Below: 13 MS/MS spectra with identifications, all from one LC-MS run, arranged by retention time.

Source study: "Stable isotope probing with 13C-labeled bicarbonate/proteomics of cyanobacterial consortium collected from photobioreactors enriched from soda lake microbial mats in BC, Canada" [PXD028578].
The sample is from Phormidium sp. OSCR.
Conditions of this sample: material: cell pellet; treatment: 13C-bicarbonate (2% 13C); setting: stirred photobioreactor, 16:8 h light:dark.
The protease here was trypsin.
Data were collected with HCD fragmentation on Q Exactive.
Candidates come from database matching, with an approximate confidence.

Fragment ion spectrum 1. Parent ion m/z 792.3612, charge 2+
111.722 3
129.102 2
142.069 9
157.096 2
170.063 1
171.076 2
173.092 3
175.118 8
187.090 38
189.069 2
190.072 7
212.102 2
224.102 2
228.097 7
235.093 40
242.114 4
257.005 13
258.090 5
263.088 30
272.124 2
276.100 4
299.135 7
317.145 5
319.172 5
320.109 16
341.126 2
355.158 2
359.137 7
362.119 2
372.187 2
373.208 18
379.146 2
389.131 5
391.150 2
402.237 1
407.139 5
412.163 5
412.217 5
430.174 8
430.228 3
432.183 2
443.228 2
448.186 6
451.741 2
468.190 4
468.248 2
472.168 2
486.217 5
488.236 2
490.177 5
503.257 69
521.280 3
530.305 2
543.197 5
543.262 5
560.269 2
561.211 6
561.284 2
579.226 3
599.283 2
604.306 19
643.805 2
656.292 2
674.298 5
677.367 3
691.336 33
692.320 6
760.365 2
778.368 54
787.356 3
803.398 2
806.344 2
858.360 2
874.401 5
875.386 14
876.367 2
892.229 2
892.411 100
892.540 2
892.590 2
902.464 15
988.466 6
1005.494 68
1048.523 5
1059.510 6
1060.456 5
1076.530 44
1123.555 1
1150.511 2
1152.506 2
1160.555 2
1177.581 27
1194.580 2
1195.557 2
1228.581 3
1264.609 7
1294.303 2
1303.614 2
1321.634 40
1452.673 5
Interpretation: MMGSTALNSSTPSGSR, 99%
Chemical formula: C61H106N20O25S2
Monoisotopic mass: 1582.7079 Da
Neutral mass: 1582.708 Da
Order taken from the database: P12-S13, G14-S15
Peak assignments: 173.09 (int TA) | 175.12 (y1) | 189.07 (int MG) | 224.10 (int PSG-H2O) | 235.09 (a2) | 242.11 (int PSG) | 258.09 (int MGS-H2O) | 263.09 (b2) | 276.10 (int MGS) | 317.15 (int GSTA) | 319.17 (y3) | 320.11 (b3) | 373.21 (int STAL) | 379.15 (a4) | 389.13 (b4-H2O) | 407.14 (b4) | 490.18 (b5-H2O) | 503.26 (y5) | 561.21 (b6-H2O) | 579.23 (b6) | 604.31 (y6) | 674.30 (b7-H2O) | 691.34 (y7) | 778.37 (y8) | 806.34 (b8) | 874.40 (y9-H2O) | 892.41 (y9) | 988.47 (y10-NH3) | 1005.49 (y10) | 1059.51 (y11-NH3) | 1076.53 (y11) | 1160.56 (y12-NH3) | 1177.58 (y12) | 1264.61 (y13) | 1303.61 (y14-H2O) | 1321.63 (y14) | 1452.67 (y15)

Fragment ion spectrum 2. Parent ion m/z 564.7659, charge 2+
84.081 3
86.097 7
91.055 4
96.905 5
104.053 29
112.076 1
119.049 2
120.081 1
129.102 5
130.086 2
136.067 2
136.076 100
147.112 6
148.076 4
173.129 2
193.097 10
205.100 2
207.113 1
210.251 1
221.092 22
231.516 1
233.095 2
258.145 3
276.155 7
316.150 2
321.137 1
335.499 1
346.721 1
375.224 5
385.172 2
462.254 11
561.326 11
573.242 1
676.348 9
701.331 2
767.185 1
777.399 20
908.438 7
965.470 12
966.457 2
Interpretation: YGMTDVSVEK, 99%
Chemical formula: C48H77N11O18S
Monoisotopic mass: 1127.5169 Da
Neutral mass: 1127.517 Da
Order taken from the database: none
Peak assignments: 84.08 (immonium K-NH3) | 104.05 (immonium M) | 129.10 (y1-H2O) | 130.09 (y1-NH3) | 136.08 (immonium Y) | 147.11 (y1) | 193.10 (a2) | 205.10 (int MT-CO) | 221.09 (b2) | 233.10 (int MT) | 258.15 (y2-H2O) | 276.16 (y2) | 316.15 (int TDV) | 375.22 (y3) | 462.25 (y4) | 561.33 (y5) | 676.35 (y6) | 777.40 (y7) | 908.44 (y8) | 965.47 (y9)

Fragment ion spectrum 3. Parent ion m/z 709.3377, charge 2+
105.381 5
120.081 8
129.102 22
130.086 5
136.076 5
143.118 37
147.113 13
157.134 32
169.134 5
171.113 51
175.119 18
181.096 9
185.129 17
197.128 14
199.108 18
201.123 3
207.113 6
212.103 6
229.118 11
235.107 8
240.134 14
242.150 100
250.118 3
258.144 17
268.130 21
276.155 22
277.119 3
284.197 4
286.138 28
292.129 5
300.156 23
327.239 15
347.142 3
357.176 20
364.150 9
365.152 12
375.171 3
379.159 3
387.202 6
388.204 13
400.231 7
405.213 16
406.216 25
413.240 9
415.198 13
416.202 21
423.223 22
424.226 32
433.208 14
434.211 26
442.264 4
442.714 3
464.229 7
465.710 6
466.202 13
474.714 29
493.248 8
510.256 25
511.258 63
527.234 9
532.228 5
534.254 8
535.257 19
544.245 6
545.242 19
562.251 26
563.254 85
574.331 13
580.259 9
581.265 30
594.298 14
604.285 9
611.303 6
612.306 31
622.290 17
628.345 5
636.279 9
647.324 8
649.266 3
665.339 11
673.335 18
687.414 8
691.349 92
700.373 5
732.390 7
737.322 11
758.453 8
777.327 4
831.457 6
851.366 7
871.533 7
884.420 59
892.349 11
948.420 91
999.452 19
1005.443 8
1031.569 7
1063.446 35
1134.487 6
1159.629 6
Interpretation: AIVEIDQAQC(cam)DR, 90%
Chemical formula: C57H96N18O22S
Monoisotopic mass: 1416.6667 Da
Neutral mass: 1416.661 Da
Order taken from the database: A1-I2, I5-D6, A8-D11
Peak assignments: 157.13 (a2) | 175.12 (y1) | 185.13 (b2) | 284.20 (b3) | 413.24 (b4) | 649.27 (y5) | 777.33 (y6) | 1005.44 (y8) | 1134.49 (y9)

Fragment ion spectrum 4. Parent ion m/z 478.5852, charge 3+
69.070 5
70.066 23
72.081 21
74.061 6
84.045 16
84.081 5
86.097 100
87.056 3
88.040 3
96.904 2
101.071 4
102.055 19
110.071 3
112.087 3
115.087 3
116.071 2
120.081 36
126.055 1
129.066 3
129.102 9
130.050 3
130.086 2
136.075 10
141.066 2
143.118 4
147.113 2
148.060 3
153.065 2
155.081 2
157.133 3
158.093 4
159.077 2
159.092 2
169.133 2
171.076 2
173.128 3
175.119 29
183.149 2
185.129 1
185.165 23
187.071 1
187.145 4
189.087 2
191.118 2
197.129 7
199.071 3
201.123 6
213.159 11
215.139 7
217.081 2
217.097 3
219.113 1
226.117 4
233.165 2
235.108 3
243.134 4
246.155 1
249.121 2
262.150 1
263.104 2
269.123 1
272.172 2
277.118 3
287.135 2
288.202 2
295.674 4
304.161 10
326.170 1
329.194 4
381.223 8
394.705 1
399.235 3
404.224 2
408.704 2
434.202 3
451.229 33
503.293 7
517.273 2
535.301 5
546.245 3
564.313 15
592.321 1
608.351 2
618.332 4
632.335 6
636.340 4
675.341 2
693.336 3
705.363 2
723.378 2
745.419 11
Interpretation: EIRPGTSEIFER, 99%
Chemical formula: C62H100N18O21
Monoisotopic mass: 1432.7310 Da
Neutral mass: 1432.734 Da
Order taken from the database: E1-I2, P4-E8
Peak assignments: 70.07 (immonium P) | 74.06 (immonium T) | 84.05 (immonium E-H2O) | 86.10 (immonium L/I) | 102.06 (a1) | 112.09 (immonium R-NH3) | 120.08 (immonium F) | 141.07 (int GT-H2O) | 155.08 (int PG) | 158.09 (y1-NH3) | 159.08 (int GT) | 171.08 (int TS-H2O) | 175.12 (y1) | 189.09 (int TS) | 191.12 (b3-H2O(2+)) | 199.07 (int SE-H2O) | 215.14 (a2) | 217.08 (int SE) | 226.12 (y3(2+)) | 243.13 (b2) | 249.12 (int FE-CO) | 277.12 (int FE) | 287.14 (y2-NH3) | 304.16 (y2) | 381.22 (b3-H2O) | 399.24 (b3) | 434.20 (y3-NH3) | 451.23 (y3) | 535.30 (b5-H2O) | 564.31 (y4) | 636.34 (b6-H2O) | 675.34 (y5-H2O) | 723.38 (b7-H2O)

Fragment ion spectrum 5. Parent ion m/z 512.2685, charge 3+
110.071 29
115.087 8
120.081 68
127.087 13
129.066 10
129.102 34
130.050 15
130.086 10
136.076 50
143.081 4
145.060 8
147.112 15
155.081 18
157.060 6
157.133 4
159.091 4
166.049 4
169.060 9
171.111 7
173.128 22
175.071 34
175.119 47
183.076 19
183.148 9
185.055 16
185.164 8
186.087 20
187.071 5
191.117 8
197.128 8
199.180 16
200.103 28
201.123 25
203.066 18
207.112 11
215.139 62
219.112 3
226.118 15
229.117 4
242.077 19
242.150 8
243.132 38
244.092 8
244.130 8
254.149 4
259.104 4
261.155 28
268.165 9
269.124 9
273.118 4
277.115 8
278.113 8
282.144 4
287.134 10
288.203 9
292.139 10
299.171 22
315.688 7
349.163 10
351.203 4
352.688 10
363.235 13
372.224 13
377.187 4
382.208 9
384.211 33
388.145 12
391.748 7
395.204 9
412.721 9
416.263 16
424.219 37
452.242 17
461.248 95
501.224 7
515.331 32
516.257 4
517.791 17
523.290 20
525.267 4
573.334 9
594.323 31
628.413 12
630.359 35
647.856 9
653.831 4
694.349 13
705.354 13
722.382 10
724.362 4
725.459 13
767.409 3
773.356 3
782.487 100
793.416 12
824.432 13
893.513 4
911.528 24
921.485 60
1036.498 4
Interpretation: DSGQLIPGHGGILDR, 99%
Chemical formula: C65H107N21O22
Monoisotopic mass: 1533.7900 Da
Neutral mass: 1533.784 Da
Order taken from the database: D1-S2, G3-Q4, G11-D14
Peak assignments: 110.07 (immonium H) | 175.07 (a2) | 175.12 (y1) | 185.06 (b2-H2O) | 203.07 (b2) | 242.08 (b3-H2O) | 268.17 (int IPG) | 273.12 (y2-NH3) | 292.14 (int PGH) | 299.17 (int GQL) | 349.16 (int PGHG) | 384.21 (y7(2+)) | 388.15 (b4) | 412.72 (y8(2+)) | 452.24 (y9-H2O(2+)) | 461.25 (y9(2+)) | 501.22 (b5) | 517.79 (y10(2+)) | 573.33 (y5) | 630.36 (y6) | 694.35 (b7-NH3) | 767.41 (y7) | 824.43 (y8) | 921.49 (y9)

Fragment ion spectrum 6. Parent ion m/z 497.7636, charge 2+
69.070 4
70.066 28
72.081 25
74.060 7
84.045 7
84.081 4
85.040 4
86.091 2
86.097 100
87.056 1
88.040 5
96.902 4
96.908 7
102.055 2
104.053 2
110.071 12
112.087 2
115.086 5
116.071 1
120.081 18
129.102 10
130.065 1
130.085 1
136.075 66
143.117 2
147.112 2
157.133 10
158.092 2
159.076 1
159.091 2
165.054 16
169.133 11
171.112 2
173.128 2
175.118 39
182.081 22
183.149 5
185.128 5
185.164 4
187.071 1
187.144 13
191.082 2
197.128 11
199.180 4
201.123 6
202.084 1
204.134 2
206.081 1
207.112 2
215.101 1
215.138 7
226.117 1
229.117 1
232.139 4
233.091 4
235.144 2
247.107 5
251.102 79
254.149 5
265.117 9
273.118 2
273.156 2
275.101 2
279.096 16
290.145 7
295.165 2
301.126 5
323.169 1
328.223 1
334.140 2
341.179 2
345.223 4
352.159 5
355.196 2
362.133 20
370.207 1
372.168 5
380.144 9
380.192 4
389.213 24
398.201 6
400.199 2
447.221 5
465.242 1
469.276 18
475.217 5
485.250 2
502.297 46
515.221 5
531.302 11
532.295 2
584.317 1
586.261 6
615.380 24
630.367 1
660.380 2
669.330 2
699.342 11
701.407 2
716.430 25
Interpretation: DYTLIVDR, 99%
Chemical formula: C44H71N11O15
Monoisotopic mass: 993.5131 Da
Neutral mass: 993.513 Da
Order taken from the database: D1-Y2
Peak assignments: 72.08 (immonium V) | 74.06 (immonium T) | 86.10 (immonium L/I) | 88.04 (a1) | 112.09 (immonium R-NH3) | 136.08 (immonium Y) | 158.09 (y1-NH3) | 175.12 (y1) | 187.14 (int TL-CO) | 197.13 (int TL-H2O) | 215.10 (int VD) | 215.14 (int TL) | 247.11 (int YT-H2O) | 251.10 (a2) | 265.12 (int YT) | 273.12 (y2-NH3) | 279.10 (b2) | 290.15 (y2) | 328.22 (int TLI) | 362.13 (b3-H2O) | 380.14 (b3) | 389.21 (y3) | 475.22 (b4-H2O) | 502.30 (y4) | 615.38 (y5) | 716.43 (y6)

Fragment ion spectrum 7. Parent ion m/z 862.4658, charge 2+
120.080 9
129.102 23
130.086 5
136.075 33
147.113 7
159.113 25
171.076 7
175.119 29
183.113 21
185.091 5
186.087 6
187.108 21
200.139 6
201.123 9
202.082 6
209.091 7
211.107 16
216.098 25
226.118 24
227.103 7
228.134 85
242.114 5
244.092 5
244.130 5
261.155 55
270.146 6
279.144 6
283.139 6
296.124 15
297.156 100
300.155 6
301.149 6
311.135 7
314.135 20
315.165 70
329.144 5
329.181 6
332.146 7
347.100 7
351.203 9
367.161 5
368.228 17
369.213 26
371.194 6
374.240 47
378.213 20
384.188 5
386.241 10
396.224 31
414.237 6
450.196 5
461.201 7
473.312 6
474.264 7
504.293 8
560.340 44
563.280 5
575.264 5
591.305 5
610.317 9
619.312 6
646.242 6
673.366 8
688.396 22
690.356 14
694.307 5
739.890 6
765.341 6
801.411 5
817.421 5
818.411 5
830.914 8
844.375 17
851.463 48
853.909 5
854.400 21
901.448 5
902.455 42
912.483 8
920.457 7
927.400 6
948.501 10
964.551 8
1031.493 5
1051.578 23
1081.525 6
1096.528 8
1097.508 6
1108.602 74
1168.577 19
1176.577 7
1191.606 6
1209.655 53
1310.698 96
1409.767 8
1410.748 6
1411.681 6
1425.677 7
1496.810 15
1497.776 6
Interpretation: LNSVTTGSIYQSVINK, 99%
Chemical formula: C75H126N20O26
Monoisotopic mass: 1722.9152 Da
Neutral mass: 1722.917 Da
Order taken from the database: L1-N2
Peak assignments: 129.10 (y1-H2O) | 130.09 (y1-NH3) | 136.08 (immonium Y) | 147.11 (y1) | 159.11 (int SV-CO) | 183.11 (int VT-H2O) | 187.11 (int SV) | 200.14 (a2) | 201.12 (int VT) | 202.08 (int NS) | 211.11 (b2-NH3) | 216.10 (int QS) | 228.13 (b2) | 244.13 (y2-NH3) | 261.16 (y2) | 283.14 (int NSV-H2O) | 297.16 (b3-H2O) | 301.15 (int NSV) | 315.17 (b3) | 374.24 (y3) | 386.24 (a4) | 396.22 (b4-H2O) | 414.24 (b4) | 473.31 (y4) | 474.26 (y8-NH3(2+)) | 560.34 (y5) | 688.40 (y6) | 739.89 (y14-H2O(2+)) | 851.46 (y7) | 964.55 (y8) | 1051.58 (y9) | 1108.60 (y10) | 1209.66 (y11) | 1310.70 (y12) | 1409.77 (y13) | 1496.81 (y14)

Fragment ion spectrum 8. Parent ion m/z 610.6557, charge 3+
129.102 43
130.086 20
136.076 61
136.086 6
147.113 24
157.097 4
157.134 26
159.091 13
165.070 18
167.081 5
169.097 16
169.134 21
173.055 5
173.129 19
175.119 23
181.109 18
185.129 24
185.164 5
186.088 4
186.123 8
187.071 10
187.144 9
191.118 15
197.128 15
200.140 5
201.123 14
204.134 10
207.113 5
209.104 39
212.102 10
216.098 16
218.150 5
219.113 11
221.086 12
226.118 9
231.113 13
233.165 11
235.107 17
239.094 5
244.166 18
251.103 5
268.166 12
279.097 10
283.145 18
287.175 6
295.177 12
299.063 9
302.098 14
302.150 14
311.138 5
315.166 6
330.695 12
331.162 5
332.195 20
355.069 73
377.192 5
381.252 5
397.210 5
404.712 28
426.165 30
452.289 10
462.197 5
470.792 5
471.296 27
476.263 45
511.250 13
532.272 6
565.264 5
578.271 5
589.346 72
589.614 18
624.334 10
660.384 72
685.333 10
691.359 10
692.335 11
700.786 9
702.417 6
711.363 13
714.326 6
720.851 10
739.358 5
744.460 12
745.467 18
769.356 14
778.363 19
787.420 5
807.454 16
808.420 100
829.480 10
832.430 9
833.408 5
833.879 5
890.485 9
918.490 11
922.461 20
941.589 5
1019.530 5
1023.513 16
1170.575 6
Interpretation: HAPAVLAFTNPSLNSYK, 99%
Chemical formula: C84H128N22O24
Monoisotopic mass: 1828.9472 Da
Neutral mass: 1828.945 Da
Order taken from the database: H1-A2, P3-A4, S15-Y16
Peak assignments: 129.10 (y1-H2O) | 130.09 (y1-NH3) | 136.08 (immonium Y) | 147.11 (y1) | 181.11 (a2) | 209.10 (b2) | 268.17 (int PAV) | 295.18 (b6(2+)) | 315.17 (int SLN) | 330.70 (b7(2+)) | 332.20 (int LAF) | 377.19 (b4) | 381.25 (int PAVL) | 397.21 (y3) | 404.71 (y7(2+)) | 452.29 (int PAVLA) | 476.26 (b5) | 511.25 (y4) | 589.35 (b6) | 624.33 (y5) | 660.38 (b7) | 711.36 (y6) | 807.45 (b8) | 808.42 (y7) | 890.49 (b9-H2O) | 922.46 (y8) | 1023.51 (y9) | 1170.58 (y10)

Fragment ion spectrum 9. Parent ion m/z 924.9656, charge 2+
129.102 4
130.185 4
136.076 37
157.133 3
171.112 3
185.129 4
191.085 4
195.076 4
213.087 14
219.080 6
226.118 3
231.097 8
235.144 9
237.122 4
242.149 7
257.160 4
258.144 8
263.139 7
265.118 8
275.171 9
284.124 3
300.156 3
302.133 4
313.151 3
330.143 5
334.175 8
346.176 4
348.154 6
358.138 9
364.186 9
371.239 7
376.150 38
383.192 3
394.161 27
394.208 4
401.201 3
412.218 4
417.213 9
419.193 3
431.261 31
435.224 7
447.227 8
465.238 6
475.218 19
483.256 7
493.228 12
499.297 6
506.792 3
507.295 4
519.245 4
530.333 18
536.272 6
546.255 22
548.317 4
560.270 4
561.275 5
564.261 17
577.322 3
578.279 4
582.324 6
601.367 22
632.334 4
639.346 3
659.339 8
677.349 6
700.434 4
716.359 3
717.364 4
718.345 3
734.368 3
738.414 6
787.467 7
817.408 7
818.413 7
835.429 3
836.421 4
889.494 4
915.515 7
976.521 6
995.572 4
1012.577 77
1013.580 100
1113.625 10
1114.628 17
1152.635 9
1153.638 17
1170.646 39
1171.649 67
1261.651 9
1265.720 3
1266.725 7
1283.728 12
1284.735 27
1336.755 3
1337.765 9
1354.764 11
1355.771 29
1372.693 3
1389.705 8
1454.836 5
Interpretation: SMLQQGDLSYNLGAPVR, 90%
Chemical formula: C79H129N23O26S
Monoisotopic mass: 1847.9200 Da
Neutral mass: 1847.917 Da
Order taken from the database: S1-M2, L3-Q4, G6-L8, Y10-L12, G13-A14, P15-R17
Peak assignments: 136.08 (immonium Y) | 191.09 (a2) | 219.08 (b2) | 257.16 (y2-NH3) | 371.24 (y3) | 499.30 (y5) | 889.49 (y8) | 976.52 (y9) | 1261.65 (y12) | 1372.69 (y13-NH3) | 1389.71 (y13)
Probable co-eluting peptide: ETYVALGTPGASVAVGVQK (2+, m/z 924.00): 231.10 (b2) | 275.17 (y2) | 394.16 (b3) | 431.26 (y4) | 493.23 (b4) | 564.26 (b5) | 601.37 (y6) | 677.35 (b6) | 700.43 (y7) | 734.37 (b7) | 787.47 (y8) | 1012.58 (y11) | 1113.63 (y12) | 1170.65 (y13) | 1283.73 (y14) | 1354.76 (y15)

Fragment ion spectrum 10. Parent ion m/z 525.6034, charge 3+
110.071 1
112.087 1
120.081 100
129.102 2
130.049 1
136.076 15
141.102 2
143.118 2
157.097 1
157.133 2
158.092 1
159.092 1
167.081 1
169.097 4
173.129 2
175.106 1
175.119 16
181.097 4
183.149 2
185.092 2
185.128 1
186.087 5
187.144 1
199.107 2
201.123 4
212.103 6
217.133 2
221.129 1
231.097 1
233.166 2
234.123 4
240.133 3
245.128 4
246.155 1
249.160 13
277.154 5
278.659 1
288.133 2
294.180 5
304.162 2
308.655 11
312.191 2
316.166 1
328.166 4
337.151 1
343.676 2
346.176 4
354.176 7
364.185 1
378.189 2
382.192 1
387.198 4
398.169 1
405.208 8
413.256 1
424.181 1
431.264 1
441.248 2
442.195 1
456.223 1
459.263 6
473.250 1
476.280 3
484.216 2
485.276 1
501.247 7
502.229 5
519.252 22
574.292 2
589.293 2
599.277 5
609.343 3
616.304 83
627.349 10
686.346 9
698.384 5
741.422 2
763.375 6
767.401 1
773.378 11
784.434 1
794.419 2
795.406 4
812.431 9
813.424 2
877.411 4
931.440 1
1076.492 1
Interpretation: FPTLPAANFPNTER, 99%
Chemical formula: C72H107N19O21
Monoisotopic mass: 1573.7889 Da
Neutral mass: 1573.788 Da
Order taken from the database: F1-P2, P5-A6
Peak assignments: 112.09 (immonium R-NH3) | 120.08 (immonium F) | 141.10 (int PA-CO) | 158.09 (y1-NH3) | 169.10 (int PA) | 175.12 (y1) | 181.10 (int PT-H2O) | 186.09 (int AN) | 199.11 (int PT) | 212.10 (int PN) | 217.13 (a2) | 231.10 (int TE) | 240.13 (int PAA) | 245.13 (b2) | 294.18 (int PTL-H2O) | 304.16 (y2) | 308.66 (y5(2+)) | 312.19 (int PTL) | 328.17 (b3-H2O) | 346.18 (b3) | 354.18 (int PAAN) | 382.19 (y6(2+)) | 387.20 (y3-H2O) | 405.21 (y3) | 431.26 (a4) | 441.25 (b4-H2O) | 442.20 (int PNTE) | 459.26 (b4) | 501.25 (y4-H2O) | 502.23 (y4-NH3) | 519.25 (y4) | 599.28 (y5-NH3) | 609.34 (b6-H2O) | 616.30 (y5) | 627.35 (b6) | 698.38 (b7) | 763.38 (y6) | 784.43 (a8) | 794.42 (b8-H2O) | 795.41 (b8-NH3) | 812.43 (b8) | 877.41 (y7)

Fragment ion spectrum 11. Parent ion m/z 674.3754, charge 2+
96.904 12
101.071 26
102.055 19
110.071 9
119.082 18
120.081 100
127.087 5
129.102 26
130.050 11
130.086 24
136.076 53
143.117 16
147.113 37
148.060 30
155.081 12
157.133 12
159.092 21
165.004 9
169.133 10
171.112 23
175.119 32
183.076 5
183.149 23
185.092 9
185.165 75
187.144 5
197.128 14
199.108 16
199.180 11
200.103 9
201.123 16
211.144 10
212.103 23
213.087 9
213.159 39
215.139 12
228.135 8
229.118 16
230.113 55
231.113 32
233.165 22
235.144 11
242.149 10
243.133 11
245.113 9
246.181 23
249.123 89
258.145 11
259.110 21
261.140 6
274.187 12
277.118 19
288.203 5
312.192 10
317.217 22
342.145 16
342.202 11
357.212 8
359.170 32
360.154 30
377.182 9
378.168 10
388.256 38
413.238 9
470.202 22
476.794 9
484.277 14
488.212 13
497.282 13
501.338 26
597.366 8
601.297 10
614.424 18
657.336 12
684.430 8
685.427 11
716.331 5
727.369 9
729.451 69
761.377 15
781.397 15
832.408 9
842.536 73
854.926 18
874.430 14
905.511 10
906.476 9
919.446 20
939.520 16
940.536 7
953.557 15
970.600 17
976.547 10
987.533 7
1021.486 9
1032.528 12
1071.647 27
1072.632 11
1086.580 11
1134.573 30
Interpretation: EFTQLDIIAAVK, 90%
Chemical formula: C62H102N14O19
Monoisotopic mass: 1346.7446 Da
Neutral mass: 1346.736 Da
Order taken from the database: E1-F2
Peak assignments: 101.07 (immonium Q) | 102.06 (a1) | 120.08 (immonium F) | 129.10 (y1-H2O) | 130.09 (y1-NH3) | 147.11 (y1) | 242.15 (int AAV) | 246.18 (y2) | 249.12 (a2) | 259.11 (b2-H2O) | 277.12 (b2) | 317.22 (y3) | 342.20 (int LDI) | 359.17 (int FTQ-H2O) | 360.15 (b3-H2O) | 377.18 (int FTQ) | 378.17 (b3) | 388.26 (y4) | 413.24 (int DIIA) | 476.79 (y9-H2O(2+)) | 488.21 (b4-H2O) | 501.34 (y5) | 601.30 (b5-H2O) | 614.42 (y6) | 716.33 (b6-H2O) | 729.45 (y7) | 842.54 (y8) | 953.56 (y9-NH3) | 970.60 (y9) | 1071.65 (y10)

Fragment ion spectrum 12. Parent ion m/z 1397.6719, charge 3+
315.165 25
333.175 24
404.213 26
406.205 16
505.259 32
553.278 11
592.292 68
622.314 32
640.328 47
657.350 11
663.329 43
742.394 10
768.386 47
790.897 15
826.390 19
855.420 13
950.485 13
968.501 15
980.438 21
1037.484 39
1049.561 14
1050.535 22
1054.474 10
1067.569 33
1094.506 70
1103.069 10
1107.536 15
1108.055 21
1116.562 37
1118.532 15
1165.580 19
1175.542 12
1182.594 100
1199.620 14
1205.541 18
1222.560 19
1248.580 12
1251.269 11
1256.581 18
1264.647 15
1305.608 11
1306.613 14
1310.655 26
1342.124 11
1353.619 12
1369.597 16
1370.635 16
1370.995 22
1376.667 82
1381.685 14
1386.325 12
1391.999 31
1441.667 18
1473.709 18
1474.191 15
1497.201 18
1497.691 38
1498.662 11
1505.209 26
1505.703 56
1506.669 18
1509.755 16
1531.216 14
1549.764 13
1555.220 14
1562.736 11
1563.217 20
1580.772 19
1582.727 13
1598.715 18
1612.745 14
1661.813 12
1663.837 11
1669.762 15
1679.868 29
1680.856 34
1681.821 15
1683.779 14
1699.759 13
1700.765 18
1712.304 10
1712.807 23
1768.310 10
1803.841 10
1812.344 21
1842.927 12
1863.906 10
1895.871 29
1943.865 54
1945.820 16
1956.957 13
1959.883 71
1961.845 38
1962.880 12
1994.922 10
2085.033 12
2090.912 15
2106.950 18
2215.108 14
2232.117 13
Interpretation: (pyro)-QLTDKSQSLVDGAAQAVYNKFPYTTQMQGPNYASTAEGK, 90%
Chemical formula: C183H280N48O63S
Monoisotopic mass: 4189.9903 Da
Neutral mass: 4189.994 Da
Order taken from the database: Q1-S6, Q7-D11, G12-V17, Y18-K20, P22-Y23, T25-Q26, P30-N31, E37-K39
Peak assignments: 315.17 (y3-H2O) | 333.18 (y3) | 404.21 (y4) | 406.21 (int YNK) | 505.26 (y5) | 553.28 (int YNKF) | 592.29 (y6) | 663.33 (y7) | 826.39 (y8) | 1037.48 (y10) | 1094.51 (y11) | 1205.54 (y12-NH3) | 1222.56 (y12) | 1248.58 (y22(2+)) | 1353.62 (y13) | 1392.00 (prec-NH3(3+)) | 1497.20 (y28(2+)) | 1497.69 (y28(2+) isotope) | 1582.73 (y15) | 1683.78 (y16) | 1768.31 (y33(2+)) | 1943.87 (y18) | 2090.91 (y19)

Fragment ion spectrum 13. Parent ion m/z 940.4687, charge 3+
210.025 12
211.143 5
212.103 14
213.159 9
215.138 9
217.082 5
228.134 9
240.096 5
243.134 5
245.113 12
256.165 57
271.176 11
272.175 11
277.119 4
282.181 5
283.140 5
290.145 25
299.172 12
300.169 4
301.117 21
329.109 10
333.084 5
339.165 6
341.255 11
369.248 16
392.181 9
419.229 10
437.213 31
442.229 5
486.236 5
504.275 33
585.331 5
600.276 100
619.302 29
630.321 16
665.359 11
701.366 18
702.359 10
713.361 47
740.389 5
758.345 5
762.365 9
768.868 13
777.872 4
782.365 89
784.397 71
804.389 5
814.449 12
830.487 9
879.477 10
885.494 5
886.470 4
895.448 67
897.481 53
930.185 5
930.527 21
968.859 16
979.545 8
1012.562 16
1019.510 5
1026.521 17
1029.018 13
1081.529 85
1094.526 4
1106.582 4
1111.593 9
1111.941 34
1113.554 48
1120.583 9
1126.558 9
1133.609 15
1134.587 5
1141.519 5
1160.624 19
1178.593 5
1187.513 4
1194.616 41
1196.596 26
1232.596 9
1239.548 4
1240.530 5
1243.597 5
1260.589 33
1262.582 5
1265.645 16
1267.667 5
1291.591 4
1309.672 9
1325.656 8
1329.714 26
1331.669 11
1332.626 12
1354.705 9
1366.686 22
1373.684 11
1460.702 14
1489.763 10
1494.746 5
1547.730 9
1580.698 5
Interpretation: AIALYDDKSQGYQTALWLYDTIDR, 99%
Chemical formula: C128H191N31O41
Monoisotopic mass: 2818.3814 Da
Neutral mass: 2818.384 Da
Order taken from the database: A1-A3, Y5-D7, K8-Y12, T21-I22, D23-R24
Peak assignments: 256.17 (b3) | 290.15 (y2) | 341.26 (a4) | 369.25 (b4) | 392.18 (int LYD) | 504.28 (y4) | 619.30 (y5) | 762.37 (b7) | 768.87 (b14-H2O(2+)) | 777.87 (b14(2+)) | 782.37 (y6) | 804.39 (b15-H2O(2+)) | 895.45 (y7) | 1019.51 (b18(2+)) | 1081.53 (y8) | 1194.62 (y9) | 1265.65 (y10) | 1366.69 (y11) | 1494.75 (y12)